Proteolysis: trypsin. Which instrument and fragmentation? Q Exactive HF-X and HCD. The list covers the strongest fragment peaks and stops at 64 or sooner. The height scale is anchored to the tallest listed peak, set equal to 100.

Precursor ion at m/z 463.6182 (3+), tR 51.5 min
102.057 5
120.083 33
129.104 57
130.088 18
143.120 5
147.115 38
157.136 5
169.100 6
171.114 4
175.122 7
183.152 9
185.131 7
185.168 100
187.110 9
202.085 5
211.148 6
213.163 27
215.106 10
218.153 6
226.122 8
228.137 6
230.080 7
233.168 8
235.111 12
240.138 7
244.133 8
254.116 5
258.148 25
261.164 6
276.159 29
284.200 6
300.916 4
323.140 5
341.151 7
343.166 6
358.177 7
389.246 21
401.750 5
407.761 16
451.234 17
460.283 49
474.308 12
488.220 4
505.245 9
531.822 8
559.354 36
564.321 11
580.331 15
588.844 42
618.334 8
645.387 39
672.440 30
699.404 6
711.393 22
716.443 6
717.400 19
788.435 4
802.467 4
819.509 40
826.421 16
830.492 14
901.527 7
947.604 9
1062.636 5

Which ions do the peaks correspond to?
y1 (147.115) | y2 (276.159) | y3 (389.246) | y4 (460.283) | y5 (559.354) | y6 (672.440) | y7 (819.509) | y8 (947.604) | y8(2+) (474.308) | y9 (1062.636) | y9(2+) (531.822) | y10(2+) (588.844) | y11(2+) (645.387) | b2 (213.163) | b6 (717.400) | b7 (830.492) | y1-H2O (129.104) | y1-NH3 (130.088) | y2-H2O (258.148) | y7-NH3(2+) (401.750) | y10-NH3(2+) (580.331) | a2 (185.168) | int(VA-CO) (143.120) | int(AL-CO) (157.136) | int(VA) (171.114) | int(AL) (185.131) | int(ND-CO) (202.085) | int(LN) (228.137) | int(ND) (230.080) | int(FL-CO) (233.168) | int(DK) (244.133) | int(FL) (261.164) | int(LVA) (284.200) | int(LND) (343.166) | int(NDK) (358.177) | int(NDKF) (505.245) | imm(E) (102.057) | imm(F) (120.083)

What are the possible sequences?
VLNDKFLVALEK, probability 0.99
Likely co-fragmented peptide: VDFIFER (2+), giving y1 (175.122) | b2 (215.106) | y3 (451.234) | y4 (564.321) | y5 (711.393) | y6 (826.421)